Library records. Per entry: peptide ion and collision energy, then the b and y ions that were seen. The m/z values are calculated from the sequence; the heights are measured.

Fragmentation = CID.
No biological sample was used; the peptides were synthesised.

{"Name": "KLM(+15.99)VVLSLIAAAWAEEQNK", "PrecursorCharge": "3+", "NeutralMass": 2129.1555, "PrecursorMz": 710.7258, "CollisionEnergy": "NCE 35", "mzs": [242.186, 259.632, 261.156, 294.183, 324.153, 389.214, 389.222, 394.241, 452.712, 488.230, 488.290, 507.325, 518.257, 523.749, 542.844, 559.267, 578.362, 587.359, 613.881, 647.299, 700.443, 715.867, 718.337, 742.439, 772.409, 787.475, 806.960, 871.478, 871.482, 900.559, 904.416, 935.511, 944.995, 975.453, 992.532, 1001.538, 1013.643, 1046.490, 1084.680, 1117.527, 1155.717, 1226.754, 1230.611, 1343.695, 1412.833, 1483.870], "intensities": [2, 1, 9, 2, 1, 21, 21, 9, 9, 22, 22, 23, 35, 3, 43, 20, 64, 17, 100, 69, 18, 3, 31, 70, 10, 12, 44, 43, 43, 20, 62, 50, 22, 20, 18, 9, 20, 11, 4, 4, 5, 14, 3, 1, 1, 1], "ann": ["b2+", "y4++", "y2+", "b5++", "y5++", "y3+", "b3+", "b7++", "y7++", "y8++", "b4+", "b9++", "y4+", "y9++", "b10++", "y10++", "b11++", "b5+", "b12++", "y5+", "b6+", "y13++", "y6+", "b14++", "y14++", "b7+", "b15++", "y16++", "b16++", "b8+", "y7+", "b17++", "y17++", "y8+", "b18++", "y18++", "b9+", "y9+", "b10+", "y10+", "b11+", "b12+", "y11+", "y12+", "b13+", "b14+"]}

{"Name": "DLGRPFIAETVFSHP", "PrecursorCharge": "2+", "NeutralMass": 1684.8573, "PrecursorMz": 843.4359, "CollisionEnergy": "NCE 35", "mzs": [253.130, 286.140, 340.162, 400.227, 408.698, 435.745, 442.241, 444.217, 487.230, 500.267, 539.294, 550.790, 574.293, 586.298, 600.325, 673.859, 686.362, 687.346, 700.870, 717.375, 729.380, 785.904, 785.922, 799.446, 816.389, 870.483, 887.426, 999.526, 1000.510, 1100.573, 1147.578, 1199.642, 1244.631, 1346.710, 1433.742, 1570.801, 1570.838], "intensities": [1, 1, 2, 1, 1, 1, 5, 1, 3, 1, 2, 2, 1, 2, 2, 4, 6, 3, 4, 3, 13, 100, 100, 10, 6, 2, 1, 4, 2, 5, 1, 8, 3, 8, 13, 2, 2], "ann": ["y2+", "b3+", "y3+", "b7++", "y7++", "b8++", "b4+", "y8++", "y4+", "b9++", "b5+", "b10++", "y10++", "y5+", "b11++", "b12++", "b6+", "y6+", "y12++", "b13++", "y13++", "b14++", "y14++", "b7+", "y7+", "b8+", "y8+", "b9+", "y9+", "b10+", "y10+", "b11+", "y11+", "b12+", "b13+", "b14+", "y14+"]}

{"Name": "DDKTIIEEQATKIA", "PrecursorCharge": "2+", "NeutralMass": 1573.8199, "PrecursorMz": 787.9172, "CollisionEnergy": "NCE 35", "mzs": [231.061, 331.234, 359.156, 408.211, 432.282, 445.235, 460.204, 503.319, 558.319, 572.280, 573.288, 608.843, 622.804, 631.377, 672.890, 686.372, 686.851, 730.404, 743.393, 760.420, 815.415, 889.463, 944.457, 1002.547, 1072.516, 1115.631, 1143.553, 1216.678, 1244.600, 1372.695], "intensities": [1, 5, 5, 1, 4, 1, 7, 3, 4, 2, 15, 1, 2, 5, 20, 35, 57, 27, 100, 12, 12, 20, 9, 27, 7, 13, 15, 13, 32, 11], "ann": ["b2+", "y3+", "b3+", "b7++", "y4+", "y8++", "b4+", "y5+", "y10++", "b10++", "b5+", "y11++", "b11++", "y6+", "y12++", "b6+", "b12++", "y13++", "b13++", "y7+", "b7+", "y8+", "b8+", "y9+", "b9+", "y10+", "b10+", "y11+", "b11+", "b12+"]}

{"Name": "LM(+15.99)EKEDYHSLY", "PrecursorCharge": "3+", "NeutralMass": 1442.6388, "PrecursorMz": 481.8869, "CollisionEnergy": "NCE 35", "mzs": [182.081, 260.132, 261.127, 295.165, 324.157, 381.671, 382.197, 390.169, 399.177, 463.202, 518.264, 519.256, 527.746, 531.732, 575.248, 592.267, 631.790, 647.307, 665.785, 682.320, 762.334, 797.346, 925.397, 926.389, 1054.484, 1062.456, 1149.488], "intensities": [57, 1, 11, 9, 4, 9, 8, 4, 3, 11, 7, 4, 4, 18, 100, 39, 88, 3, 40, 7, 7, 3, 1, 1, 1, 1, 1], "ann": ["y1+", "y4++", "b2+", "y2+", "b5++", "b6++", "y3+", "b3+", "y6++", "b7++", "b4+", "y4+", "y8++", "b8++", "b9++", "y9++", "b10++", "b5+", "y10++", "y5+", "b6+", "y6+", "b7+", "y7+", "y8+", "b8+", "b9+"]}

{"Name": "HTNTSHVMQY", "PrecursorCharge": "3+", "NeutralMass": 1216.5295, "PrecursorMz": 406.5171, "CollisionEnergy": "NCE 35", "mzs": [120.061, 177.082, 182.081, 239.114, 271.122, 310.140, 339.157, 339.651, 389.186, 433.197, 441.180, 454.706, 490.219, 518.735, 540.249, 541.237, 677.308, 678.295, 865.387, 908.404], "intensities": [1, 1, 2, 18, 1, 1, 1, 1, 2, 2, 1, 1, 100, 8, 1, 1, 1, 1, 1, 1], "ann": ["b2++", "b3++", "y1+", "b2+", "b5++", "y2+", "y5++", "b6++", "b7++", "y7++", "y3+", "b8++", "y8++", "b9++", "y4+", "b5+", "y5+", "b6+", "y7+", "b8+"]}

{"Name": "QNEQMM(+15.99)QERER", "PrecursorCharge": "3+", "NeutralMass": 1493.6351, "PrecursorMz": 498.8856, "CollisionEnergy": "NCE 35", "mzs": [175.119, 230.635, 243.109, 295.156, 304.162, 359.186, 372.151, 432.703, 460.263, 498.223, 562.253, 589.305, 596.248, 626.774, 631.250, 660.769, 683.796, 717.364, 1035.387], "intensities": [4, 5, 4, 12, 2, 44, 9, 65, 9, 5, 100, 2, 2, 50, 3, 4, 18, 1, 1], "ann": ["y1+", "y3++", "b2+", "y4++", "y2+", "y5++", "b3+", "y6++", "y3+", "y7++", "y8++", "y4+", "b9++", "y9++", "b5+", "b10++", "y10++", "y5+", "b8+"]}